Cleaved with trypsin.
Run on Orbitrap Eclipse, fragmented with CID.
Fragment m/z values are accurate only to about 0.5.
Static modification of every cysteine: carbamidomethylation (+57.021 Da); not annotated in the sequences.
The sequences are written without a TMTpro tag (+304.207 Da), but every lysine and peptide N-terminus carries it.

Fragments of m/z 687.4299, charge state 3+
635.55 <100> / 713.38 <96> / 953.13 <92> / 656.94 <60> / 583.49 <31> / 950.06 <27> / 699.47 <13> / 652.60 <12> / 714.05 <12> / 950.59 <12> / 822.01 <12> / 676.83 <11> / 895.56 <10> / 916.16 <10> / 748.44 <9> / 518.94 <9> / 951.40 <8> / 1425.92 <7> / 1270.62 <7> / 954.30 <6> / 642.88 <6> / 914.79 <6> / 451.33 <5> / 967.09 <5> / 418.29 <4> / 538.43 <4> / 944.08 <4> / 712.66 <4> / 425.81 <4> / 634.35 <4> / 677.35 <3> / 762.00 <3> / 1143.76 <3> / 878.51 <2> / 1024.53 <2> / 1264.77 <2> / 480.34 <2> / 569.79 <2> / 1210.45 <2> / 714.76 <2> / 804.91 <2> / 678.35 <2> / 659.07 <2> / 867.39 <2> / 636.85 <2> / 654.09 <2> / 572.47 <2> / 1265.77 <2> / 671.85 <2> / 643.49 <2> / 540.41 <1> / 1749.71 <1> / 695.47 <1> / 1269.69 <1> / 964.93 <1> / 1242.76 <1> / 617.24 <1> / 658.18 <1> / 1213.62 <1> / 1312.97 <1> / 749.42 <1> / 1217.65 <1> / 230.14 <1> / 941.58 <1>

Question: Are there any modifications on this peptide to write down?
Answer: No, none to report.

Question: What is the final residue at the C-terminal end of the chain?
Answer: Lysine, i.e. K.

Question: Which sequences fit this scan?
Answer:
- IKWEFIPSK: 0.99

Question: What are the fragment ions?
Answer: 418.29 is b1 | 425.81 is b2^2 | 451.33 is y1 | 518.94 is b3^2 | 538.43 is y2 | 583.49 is b4^2 | 635.55 is y3 | 656.94 is b5^2 | 713.38 is b6^2 | 748.44 is y4 | 749.42 is y4 iso1 | 762.00 is b7^2 | 822.01 is y8^2 | 878.51 is y5-NH3 | 895.56 is y5 | 1024.53 is y6 | 1425.92 is b6